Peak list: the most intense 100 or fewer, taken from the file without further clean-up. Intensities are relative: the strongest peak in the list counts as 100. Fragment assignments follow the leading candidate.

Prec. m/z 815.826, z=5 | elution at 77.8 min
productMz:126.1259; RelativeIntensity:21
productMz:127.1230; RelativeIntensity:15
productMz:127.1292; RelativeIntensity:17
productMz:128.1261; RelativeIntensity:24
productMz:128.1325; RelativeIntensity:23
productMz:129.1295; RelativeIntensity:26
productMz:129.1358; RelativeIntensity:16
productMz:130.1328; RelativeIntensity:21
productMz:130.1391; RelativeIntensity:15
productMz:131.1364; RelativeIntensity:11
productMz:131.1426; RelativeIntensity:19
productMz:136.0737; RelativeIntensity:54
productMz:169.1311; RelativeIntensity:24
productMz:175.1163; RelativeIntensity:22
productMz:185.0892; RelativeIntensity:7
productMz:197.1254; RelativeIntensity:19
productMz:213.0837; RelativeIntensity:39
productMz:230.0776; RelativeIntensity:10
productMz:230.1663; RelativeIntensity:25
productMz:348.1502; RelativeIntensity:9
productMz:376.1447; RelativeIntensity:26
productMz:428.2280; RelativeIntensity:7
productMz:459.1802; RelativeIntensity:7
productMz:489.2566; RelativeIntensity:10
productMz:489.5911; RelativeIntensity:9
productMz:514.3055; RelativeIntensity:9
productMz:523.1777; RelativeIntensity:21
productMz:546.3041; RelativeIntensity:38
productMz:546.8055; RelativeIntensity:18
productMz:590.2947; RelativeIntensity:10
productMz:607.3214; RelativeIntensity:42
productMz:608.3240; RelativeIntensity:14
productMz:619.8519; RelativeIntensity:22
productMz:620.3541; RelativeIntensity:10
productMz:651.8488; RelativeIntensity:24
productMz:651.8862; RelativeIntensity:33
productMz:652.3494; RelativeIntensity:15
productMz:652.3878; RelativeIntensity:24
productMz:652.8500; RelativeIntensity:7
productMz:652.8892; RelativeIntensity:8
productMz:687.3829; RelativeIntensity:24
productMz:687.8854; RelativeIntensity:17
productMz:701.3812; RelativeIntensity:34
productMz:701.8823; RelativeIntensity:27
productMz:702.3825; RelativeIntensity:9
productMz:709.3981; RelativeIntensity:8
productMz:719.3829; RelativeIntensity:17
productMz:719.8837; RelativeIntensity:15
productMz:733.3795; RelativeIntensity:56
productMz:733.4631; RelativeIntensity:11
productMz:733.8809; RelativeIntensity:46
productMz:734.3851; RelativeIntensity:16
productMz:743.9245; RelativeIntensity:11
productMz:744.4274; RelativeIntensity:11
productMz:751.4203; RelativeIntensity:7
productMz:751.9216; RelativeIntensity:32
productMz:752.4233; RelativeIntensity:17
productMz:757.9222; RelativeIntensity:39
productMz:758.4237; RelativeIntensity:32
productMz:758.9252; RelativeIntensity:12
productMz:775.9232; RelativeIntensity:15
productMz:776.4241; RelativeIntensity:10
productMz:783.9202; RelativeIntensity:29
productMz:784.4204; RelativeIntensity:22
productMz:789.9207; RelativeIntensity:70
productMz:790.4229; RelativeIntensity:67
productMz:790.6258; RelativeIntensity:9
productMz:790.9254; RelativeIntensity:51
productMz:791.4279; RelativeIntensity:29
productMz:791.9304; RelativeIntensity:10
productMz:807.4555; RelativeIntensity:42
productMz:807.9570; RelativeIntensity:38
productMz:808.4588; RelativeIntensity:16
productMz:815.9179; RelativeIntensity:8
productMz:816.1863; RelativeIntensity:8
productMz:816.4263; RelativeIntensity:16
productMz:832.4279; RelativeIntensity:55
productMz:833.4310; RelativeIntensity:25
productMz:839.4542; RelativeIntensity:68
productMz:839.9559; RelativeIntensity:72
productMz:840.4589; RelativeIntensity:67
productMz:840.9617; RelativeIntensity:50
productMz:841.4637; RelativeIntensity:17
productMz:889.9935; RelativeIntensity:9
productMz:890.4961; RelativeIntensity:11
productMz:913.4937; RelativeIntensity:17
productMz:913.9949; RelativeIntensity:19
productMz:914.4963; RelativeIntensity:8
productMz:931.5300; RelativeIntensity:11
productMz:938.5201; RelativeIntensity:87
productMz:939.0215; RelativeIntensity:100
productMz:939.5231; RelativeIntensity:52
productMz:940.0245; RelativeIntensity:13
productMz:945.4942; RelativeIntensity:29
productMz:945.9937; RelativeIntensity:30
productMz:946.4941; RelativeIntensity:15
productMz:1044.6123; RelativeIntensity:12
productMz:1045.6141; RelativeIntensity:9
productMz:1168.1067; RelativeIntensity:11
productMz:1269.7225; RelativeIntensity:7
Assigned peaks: reporter ion at 126.1259 | reporter ion at 127.1230 | reporter ion at 127.1292 | reporter ion at 128.1261 | reporter ion at 128.1325 | reporter ion at 129.1295 | reporter ion at 129.1358 | reporter ion at 130.1328 | reporter ion at 130.1391 | reporter ion at 131.1364 | reporter ion at 131.1426 | Y immonium at 136.0737 | VP-28 internal at 169.1311 | y1 at 175.1163 | PD-28 internal at 185.0892 | VP internal at 197.1254 | PD internal at 213.0837 | intact tag at 230.1663 | PDY internal at 376.1447 | b2-64 at 428.2280 | PDYM(ox) internal at 523.1777 | b5^2+ at 546.3041 | b5^2+ M+1 at 546.8055 | y5-17 at 590.2947 | y5 at 607.3214 | y5 M+1 at 608.3240 | b7^2+ at 651.8488 | y9^2+ at 651.8862 | b7^2+ M+1 at 652.3494 | y9^2+ M+1 at 652.3878 | b7^2+ M+2 at 652.8500 | y9^2+ M+2 at 652.8892 | y10^2+ at 709.3981 | b8^2+ at 733.3795 | b8^2+ M+1 at 733.8809 | b8^2+ M+2 at 734.3851 | b9^2+ at 789.9207 | b9^2+ M+1 at 790.4229 | b9^2+ M+2 at 790.9254 | b9^2+ M+3 at 791.4279 | y7 at 832.4279 | y7 M+1 at 833.4310 | b10^2+ at 839.4542 | b10^2+ M+1 at 839.9559 | b10^2+ M+2 at 840.4589 | b10^2+ M+3 at 840.9617 | y13^2+ at 889.9935 | y13^2+ M+1 at 890.4961 | PVVYDK(tmt) internal at 931.5300 | y14^2+ at 938.5201 | y14^2+ M+1 at 939.0215 | y14^2+ M+2 at 939.5231 | y14^2+ M+3 at 940.0245 | b12^2+ at 945.4942 | b12^2+ M+1 at 945.9937 | b12^2+ M+2 at 946.4941
Possible sequences:
* (tmt)-M(ox)DLEK(tmt)PNYIVPDYM(ox)PVVYDK(tmt)LPQPPTHR: 99%
Modified residues: a TMT 6/10/11-plex tag on the N-terminus, oxidation on M1, a TMT 6/10/11-plex tag on K5, oxidation on M14 and a TMT 6/10/11-plex tag on K20
Elemental formula: C178[13C]12H295N40[15N]3O51S2
Calculated monoisotopic mass: 4074.1567 Da
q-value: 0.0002
Source protein: Cytoplasmic dynein 1 heavy chain 1 (Dync1h1, Q9JHU4)
Residues: 3111-3138
Protein's organism: Mus musculus

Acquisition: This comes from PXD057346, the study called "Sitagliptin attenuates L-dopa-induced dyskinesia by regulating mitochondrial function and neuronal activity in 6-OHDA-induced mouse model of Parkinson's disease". Sample organism: Mus musculus. Sample conditions: run type: fraction series; material: striatum; mixed conditions: vehicle + L-dopa and sitagliptin + L-dopa; fraction: fraction 09. The proteins underwent trypsin digestion. Recorded with HCD fragmentation (instrument: Orbitrap Exploris 240).